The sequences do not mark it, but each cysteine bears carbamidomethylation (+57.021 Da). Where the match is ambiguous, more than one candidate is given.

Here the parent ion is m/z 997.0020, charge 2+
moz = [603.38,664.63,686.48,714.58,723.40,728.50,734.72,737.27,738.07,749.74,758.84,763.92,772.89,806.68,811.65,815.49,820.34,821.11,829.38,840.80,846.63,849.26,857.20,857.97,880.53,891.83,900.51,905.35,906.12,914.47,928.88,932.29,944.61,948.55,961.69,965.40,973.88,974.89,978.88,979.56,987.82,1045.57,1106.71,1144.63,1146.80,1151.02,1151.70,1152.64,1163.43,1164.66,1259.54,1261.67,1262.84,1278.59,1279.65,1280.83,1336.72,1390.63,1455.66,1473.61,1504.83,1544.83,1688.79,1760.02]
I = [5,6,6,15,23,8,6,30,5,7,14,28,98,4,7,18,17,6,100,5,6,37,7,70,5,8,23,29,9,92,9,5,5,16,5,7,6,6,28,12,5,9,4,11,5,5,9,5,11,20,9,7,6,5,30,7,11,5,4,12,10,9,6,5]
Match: K(+8.01)PAALNMDVTDDGHAIGLF [0.99]
Theoretical neutral mass: 1991.9866 Da; Matched intensity: 65%; Bond coverage: 16 of 18; Organism: Staphylococcus aureus; Measured neutral mass: 1991.989 Da; Order not shown by the fragments: A4-L5, I16-G17
Fragment ions: y8 = 829.38, b15(2+) = 772.89, b18(2+) = 914.47, b17(2+) = 857.97, b8 = 849.26, b14(2+) = 737.27, b12 = 1279.65, b11 = 1164.66, b9 = 948.55, y7 = 714.58, b14 = 1473.61, y11 = 1144.63, b13 = 1336.72, y14 = 1504.83, y18(2+) = 928.88, y12 = 1259.54, y10 = 1045.57, b15 = 1544.83, b12-18 = 1261.67, b12+i = 1280.83, b12-18+i = 1262.84, y16 = 1688.79, y17 = 1760.02, b11-18 = 1146.80, y13 = 1390.63, b6 = 603.38, y17(2+) = 880.53, y9 = 944.61, b14-18 = 1455.66

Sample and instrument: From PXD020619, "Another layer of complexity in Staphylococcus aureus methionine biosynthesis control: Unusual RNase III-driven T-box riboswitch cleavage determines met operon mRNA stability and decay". Sample source (organism): Staphylococcus aureus subsp. aureus str. Newman. Digestion protease: trypsin. MS/MS fragmentation: CID. Fragments were measured at unit resolution, so match them within 0.5 m/z.